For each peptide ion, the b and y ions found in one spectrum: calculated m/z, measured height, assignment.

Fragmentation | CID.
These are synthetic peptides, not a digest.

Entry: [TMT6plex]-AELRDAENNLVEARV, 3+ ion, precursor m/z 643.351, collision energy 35
287.171 231 [y5++], 343.713 77 [y6++], 345.224 308 [y3+], 400.735 77 [y7++], 407.735 154 [b5++], 430.250 231 [b2+], 507.775 154 [b7++], 543.334 154 [b3+],
573.336 154 [y5+], 615.310 154 [y11++], 621.817 308 [b9++], 678.359 231 [b10++], 686.420 154 [y6+], 727.894 154 [b11++], 749.902 461 [y13++], 792.415 1000 [b12++],
814.462 154 [b5+], 827.934 77 [b13++], 885.499 154 [b6+], 1128.585 461 [b8+]

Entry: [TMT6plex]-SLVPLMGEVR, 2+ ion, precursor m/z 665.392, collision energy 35
274.187 500 [y2+], 317.202 180 [b1+], 403.230 20 [y3+], 430.286 540 [b2+], 460.251 40 [y4+], 529.355 1000 [b3+], 591.292 40 [y5+], 626.407 20 [b4+],
704.376 20 [y6+], 739.492 190 [b5+], 801.429 930 [y7+], 870.532 140 [b6+], 900.497 190 [y8+], 927.553 60 [b7+], 1013.581 160 [y9+], 1056.596 600 [b8+],
1155.665 110 [b9+]

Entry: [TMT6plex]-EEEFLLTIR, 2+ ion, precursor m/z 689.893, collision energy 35
288.203 50 [y2+], 359.213 240 [b1+], 389.251 80 [y3+], 446.269 20 [y7++], 488.255 340 [b2+], 502.335 140 [y4+], 615.419 120 [y5+], 617.298 490 [b3+],
762.487 520 [y6+], 764.366 650 [b4+], 877.450 1000 [b5+], 891.530 420 [y7+], 990.535 630 [b6+], 1020.572 410 [y8+], 1091.582 320 [b7+], 1204.666 130 [b8+]

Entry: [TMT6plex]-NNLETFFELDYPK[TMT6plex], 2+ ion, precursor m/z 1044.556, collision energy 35
344.213 42 [b1+], 376.276 917 [y1+], 458.256 21 [b2+], 473.328 292 [y2+], 497.276 21 [y6++], 570.811 83 [y7++], 571.340 833 [b3+], 636.392 62 [y3+],
644.345 62 [y8++], 694.869 83 [y9++], 700.383 208 [b4+], 751.419 62 [y4+], 759.390 104 [y10++], 801.430 104 [b5+], 864.503 167 [y5+], 872.953 375 [y12++],
948.499 396 [b6+], 993.545 1000 [y6+], 1095.567 62 [b7+], 1140.614 83 [y7+], 1224.610 146 [b8+], 1287.682 42 [y8+], 1337.694 104 [b9+], 1388.730 125 [y9+],
1452.721 146 [b10+], 1517.773 333 [y10+], 1615.784 146 [b11+], 1630.857 42 [y11+], 1712.837 229 [b12+], 1744.900 188 [y12+]

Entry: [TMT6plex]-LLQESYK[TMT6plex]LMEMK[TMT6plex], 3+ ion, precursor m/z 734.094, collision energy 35
343.254 469 [b1+], 376.276 247 [y1+], 440.745 12 [y5++], 456.338 222 [b2+], 507.316 420 [y2+], 584.397 185 [b3+], 619.374 210 [y6++], 636.359 309 [y3+],
660.900 827 [b7++], 700.906 111 [y7++], 713.440 420 [b4+], 717.442 593 [b8++], 744.422 457 [y8++], 767.399 457 [y4+], 782.962 259 [b9++], 800.472 148 [b5+],
808.943 296 [y9++], 847.484 802 [b10++], 872.973 494 [y10++], 880.483 333 [y5+], 913.004 247 [b11++], 929.515 1000 [y11++], 963.535 74 [b6+], 1237.741 25 [y6+],
1320.793 25 [b7+], 1433.877 12 [b8+], 1487.837 25 [y8+]

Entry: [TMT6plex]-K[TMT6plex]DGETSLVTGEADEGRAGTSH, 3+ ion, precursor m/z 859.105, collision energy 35
294.218 10 [b1++], 351.731 250 [b2++], 380.242 10 [b3++], 401.178 30 [y4+], 407.694 30 [y8++], 444.763 170 [b4++], 465.207 10 [y9++], 472.215 50 [y5+],
495.287 110 [b5++], 500.726 40 [y10++], 538.803 450 [b6++], 565.247 30 [y11++], 587.428 50 [b1+], 593.758 70 [y12++], 595.345 1000 [b7++], 628.316 30 [y6+],
644.282 910 [y13++], 685.338 240 [y7+], 693.816 60 [y14++], 695.403 330 [b9++], 702.455 180 [b2+], 723.914 280 [b10++], 750.358 40 [y15++], 759.477 20 [b3+],
788.435 690 [b11++], 793.874 30 [y16++], 814.380 630 [y8+], 823.954 410 [b12++], 844.398 90 [y17++], 881.467 740 [b13++], 888.519 50 [b4+], 929.407 270 [y9+],
937.430 70 [y19++], 945.988 230 [b14++], 974.499 60 [b15++], 989.567 20 [b5+], 1000.444 340 [y10+], 1052.550 240 [b16++], 1076.599 40 [b6+], 1088.068 50 [b17++],
1116.579 80 [b18++], 1129.487 120 [y11+], 1167.103 180 [b19++], 1186.508 400 [y12+], 1189.683 100 [b7+], 1210.619 320 [b20++], 1287.556 530 [y13+], 1288.751 400 [b8+],
1386.624 130 [y14+], 1389.799 30 [b9+], 1499.708 20 [y15+], 1575.863 20 [b11+], 1586.740 20 [y16+], 1687.788 20 [y17+], 1761.927 40 [b13+], 1873.852 50 [y19+]

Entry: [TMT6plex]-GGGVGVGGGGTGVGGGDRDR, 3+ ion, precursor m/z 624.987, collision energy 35
223.627 180 [y3++], 287.192 10 [b1+], 290.146 30 [y2+], 338.162 10 [y6++], 344.213 10 [b2+], 366.673 20 [y7++], 401.235 40 [b3+], 416.207 20 [y8++],
444.718 40 [y9++], 446.247 20 [y3+], 495.242 20 [y10++], 500.303 70 [b4+], 523.752 30 [y11++], 552.263 30 [y12++], 557.324 160 [b5+], 580.774 30 [y13++],
609.284 60 [y14++], 618.295 40 [y5+], 656.393 170 [b6+], 658.819 50 [y15++], 687.329 40 [y16++], 713.414 70 [b7+], 732.338 20 [y7+], 736.864 10 [y17++],
765.374 20 [y18++], 770.436 60 [b8+], 792.408 50 [b18++], 793.885 30 [y19++], 827.457 60 [b9+], 849.922 1000 [b19++], 884.479 50 [b10+], 888.428 10 [y9+],
985.526 20 [b11+], 1042.548 60 [b12+], 1141.616 20 [b13+], 1427.708 130 [b17+]

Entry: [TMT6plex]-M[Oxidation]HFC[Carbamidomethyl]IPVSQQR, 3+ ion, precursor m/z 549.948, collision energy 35
175.119 20 [y1+], 257.636 10 [b2++], 331.170 100 [b3++], 357.698 320 [y6++], 377.206 10 [b1+], 411.185 670 [b4++], 414.240 30 [y7++], 431.236 10 [y3+],
467.727 420 [b5++], 514.265 170 [b2+], 516.254 30 [b6++], 518.268 170 [y4+], 565.788 30 [b7++], 567.790 50 [y9++], 617.337 70 [y5+], 661.333 50 [b3+],
714.389 1000 [y6+], 737.363 60 [b10++], 821.364 30 [b4+], 827.473 70 [y7+], 934.448 120 [b5+], 987.504 30 [y8+]